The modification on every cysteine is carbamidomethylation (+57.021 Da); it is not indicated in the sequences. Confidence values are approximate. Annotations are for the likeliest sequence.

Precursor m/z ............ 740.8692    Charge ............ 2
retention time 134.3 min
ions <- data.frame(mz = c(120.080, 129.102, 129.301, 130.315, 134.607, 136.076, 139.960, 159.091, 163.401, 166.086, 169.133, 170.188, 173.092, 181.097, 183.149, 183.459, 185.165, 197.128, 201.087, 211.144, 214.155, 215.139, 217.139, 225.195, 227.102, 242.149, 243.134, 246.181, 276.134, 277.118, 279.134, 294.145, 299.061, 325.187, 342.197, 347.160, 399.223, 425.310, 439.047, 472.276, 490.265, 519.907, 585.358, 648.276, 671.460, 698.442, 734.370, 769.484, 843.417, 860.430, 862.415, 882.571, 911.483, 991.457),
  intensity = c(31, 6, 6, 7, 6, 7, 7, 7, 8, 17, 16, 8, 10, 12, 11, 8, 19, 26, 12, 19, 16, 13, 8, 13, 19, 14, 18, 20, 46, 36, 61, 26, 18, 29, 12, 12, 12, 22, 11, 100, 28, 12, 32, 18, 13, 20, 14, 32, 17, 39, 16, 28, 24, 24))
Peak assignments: y1 +F 166.086, y2 +Q 294.145, y4 +PV 490.265, b3 +IVE 342.197, b8 860.430, b9 +M 991.457, y2-H2O 276.134, y2-NH3 277.118, a2 185.165, int. PVQ 325.187, immonium F 120.080, immonium W 159.091
Ranked matches:
1. IVEFGGWAMPVQF (85%)
Mass error: +1.2 ppm; Share of listed intensity explained: 30%; Cleavages seen: 5 of 12; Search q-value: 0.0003; Species: Staphylococcus aureus; Measured neutral mass: 1479.724 Da; Termini: one end was not made by the enzyme; Residues whose order the peaks leave open: I1-E3, F4-A8, P10-V11

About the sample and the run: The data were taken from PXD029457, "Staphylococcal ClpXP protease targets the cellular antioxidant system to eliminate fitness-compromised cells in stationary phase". The sample derives from Staphylococcus aureus. Digestion protease: trypsin. The measurements were made on Orbitrap Fusion Lumos.